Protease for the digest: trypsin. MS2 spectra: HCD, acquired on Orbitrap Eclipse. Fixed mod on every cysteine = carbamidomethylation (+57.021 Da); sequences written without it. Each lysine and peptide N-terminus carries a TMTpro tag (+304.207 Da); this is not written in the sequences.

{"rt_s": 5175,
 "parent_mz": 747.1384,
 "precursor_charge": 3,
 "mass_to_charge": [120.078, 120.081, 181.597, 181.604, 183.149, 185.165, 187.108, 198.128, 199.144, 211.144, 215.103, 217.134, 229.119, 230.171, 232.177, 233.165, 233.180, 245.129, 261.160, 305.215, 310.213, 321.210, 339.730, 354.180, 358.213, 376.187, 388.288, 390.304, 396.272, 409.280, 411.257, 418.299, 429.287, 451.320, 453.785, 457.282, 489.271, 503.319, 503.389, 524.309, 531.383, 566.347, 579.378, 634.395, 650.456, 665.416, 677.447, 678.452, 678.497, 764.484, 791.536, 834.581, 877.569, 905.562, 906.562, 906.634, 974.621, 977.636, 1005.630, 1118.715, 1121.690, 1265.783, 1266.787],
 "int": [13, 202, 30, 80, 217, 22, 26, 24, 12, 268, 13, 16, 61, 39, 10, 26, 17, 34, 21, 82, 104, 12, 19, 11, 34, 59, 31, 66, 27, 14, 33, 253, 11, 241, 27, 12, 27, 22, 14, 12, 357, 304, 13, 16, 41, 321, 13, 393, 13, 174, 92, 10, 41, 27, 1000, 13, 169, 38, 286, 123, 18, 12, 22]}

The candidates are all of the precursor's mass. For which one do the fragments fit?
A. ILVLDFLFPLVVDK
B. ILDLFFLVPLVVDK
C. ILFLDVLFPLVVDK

C, namely ILFLDVLFPLVVDK.

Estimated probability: 99%
Interpreted peaks:
immonium F 120.081
int. PL-CO 183.149
int. DV-CO 187.108
int. VV 199.144
int. PL 211.144
int. DV 215.103
int. FP-CO 217.134
int. LD 229.119
int. LF-CO 233.165
int. FP 245.129
int. LF 261.160
whole tag 305.215
int. PLV 310.213
int. LFP 358.213
int. FLD 376.187
a1 390.304
int. PLVV 409.280
b1 418.299
y1 451.320
int. VLFP 457.282
int. LFLD 489.271
a2 503.389
int. PLVVD 524.309
b2 531.383
y2 566.347
a3 650.456
y3 665.416
b3 678.452
y4 764.484
b4 791.536
y5 877.569
b5 906.562
y6 974.621
a6 977.636
b6 1005.630
b7 1118.715
y7 1121.690
b8 1265.783